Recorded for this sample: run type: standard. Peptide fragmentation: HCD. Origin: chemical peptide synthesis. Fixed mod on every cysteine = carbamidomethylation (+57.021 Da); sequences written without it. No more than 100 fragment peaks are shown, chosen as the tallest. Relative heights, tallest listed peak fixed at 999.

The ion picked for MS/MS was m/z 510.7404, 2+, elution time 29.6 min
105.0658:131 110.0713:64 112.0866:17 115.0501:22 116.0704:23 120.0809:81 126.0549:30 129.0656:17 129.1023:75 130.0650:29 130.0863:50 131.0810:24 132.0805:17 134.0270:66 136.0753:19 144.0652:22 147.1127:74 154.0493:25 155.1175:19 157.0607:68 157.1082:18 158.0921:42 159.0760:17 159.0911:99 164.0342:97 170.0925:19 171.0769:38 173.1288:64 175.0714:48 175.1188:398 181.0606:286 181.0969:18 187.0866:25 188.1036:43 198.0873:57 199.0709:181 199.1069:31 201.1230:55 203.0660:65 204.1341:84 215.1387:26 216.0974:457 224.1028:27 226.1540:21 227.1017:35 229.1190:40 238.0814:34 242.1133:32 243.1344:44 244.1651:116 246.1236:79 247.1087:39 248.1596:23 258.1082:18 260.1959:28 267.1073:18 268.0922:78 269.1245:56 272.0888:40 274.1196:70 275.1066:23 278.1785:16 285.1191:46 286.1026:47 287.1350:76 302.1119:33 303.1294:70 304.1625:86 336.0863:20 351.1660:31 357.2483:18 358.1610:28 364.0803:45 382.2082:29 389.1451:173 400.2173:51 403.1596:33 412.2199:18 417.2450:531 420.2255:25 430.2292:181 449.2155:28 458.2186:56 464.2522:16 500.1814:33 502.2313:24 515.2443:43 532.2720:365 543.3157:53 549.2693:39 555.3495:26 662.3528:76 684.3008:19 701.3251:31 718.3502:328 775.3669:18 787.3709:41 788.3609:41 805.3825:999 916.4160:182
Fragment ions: 112.0866 imm R-17; 157.1082 y1-18; 158.0921 y1-17; 159.0911 imm W; 175.1188 y1; 188.1036 a2; 198.0873 b2-18; 199.0709 b2-17; 201.1230 DL-28 internal; 215.1387 LE-28 internal; 216.0974 b2; 229.1190 DL internal; 243.1344 LE internal; 246.1236 SW-28 internal; 274.1196 SW internal; 285.1191 b3-18; 286.1026 b3-17; 287.1350 y2-17; 302.1119 WD internal; 303.1294 b3; 304.1625 y2; 351.1660 y5-17^2; 358.1610 DLE internal; 389.1451 SWD internal; 400.2173 y3-17; 417.2450 y3; 458.2186 y7-18^2; 502.2313 precursor-17^2; 515.2443 y4-17; 532.2720 y4; 701.3251 y5-17; 718.3502 y5; 787.3709 y6-18; 788.3609 y6-17; 805.3825 y6; 916.4160 y7-17
Candidate peptides: {"SQSWDLER": "99%"}
Formula: C43H65N13O16; Calculated monoisotopic mass: 1019.4672 Da; Mass error: -1.0 ppm; Explained intensity: 63%; Cleavages seen: 6 of 7; Order not fixed by the main ion series: S1-Q2